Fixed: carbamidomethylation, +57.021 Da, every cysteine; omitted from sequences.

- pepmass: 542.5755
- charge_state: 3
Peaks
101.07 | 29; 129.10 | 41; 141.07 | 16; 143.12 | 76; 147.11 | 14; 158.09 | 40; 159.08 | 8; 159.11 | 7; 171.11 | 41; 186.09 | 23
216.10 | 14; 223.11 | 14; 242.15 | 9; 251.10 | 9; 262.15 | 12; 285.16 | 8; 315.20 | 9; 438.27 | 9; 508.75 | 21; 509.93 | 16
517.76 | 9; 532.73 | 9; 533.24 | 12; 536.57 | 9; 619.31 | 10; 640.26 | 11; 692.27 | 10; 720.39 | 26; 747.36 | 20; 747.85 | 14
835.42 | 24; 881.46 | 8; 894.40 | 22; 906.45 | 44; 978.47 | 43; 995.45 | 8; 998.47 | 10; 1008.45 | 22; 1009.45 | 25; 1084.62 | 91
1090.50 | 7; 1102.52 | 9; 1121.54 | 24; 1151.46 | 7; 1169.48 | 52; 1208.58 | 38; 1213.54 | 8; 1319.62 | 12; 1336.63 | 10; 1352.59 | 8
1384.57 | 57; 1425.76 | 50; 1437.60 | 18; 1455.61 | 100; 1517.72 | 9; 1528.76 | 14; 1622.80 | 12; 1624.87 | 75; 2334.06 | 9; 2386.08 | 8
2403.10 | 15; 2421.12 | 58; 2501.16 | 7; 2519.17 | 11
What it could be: no confident match

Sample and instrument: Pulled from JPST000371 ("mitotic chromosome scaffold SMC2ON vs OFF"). The sample material stems from Gallus gallus. Mitotic chromosome scaffolds isolated from SILAC-labelled cells with SMC2 on or off, mixed, digested and analysed by LC-MS/MS with HCD on an LTQ Orbitrap Velos. Conditions of this sample: material: mitotic chromosome scaffold; silac mix: SMC2 on versus SMC2 off. Proteins were cut into peptides with trypsin. These spectra were measured on LTQ Orbitrap Velos.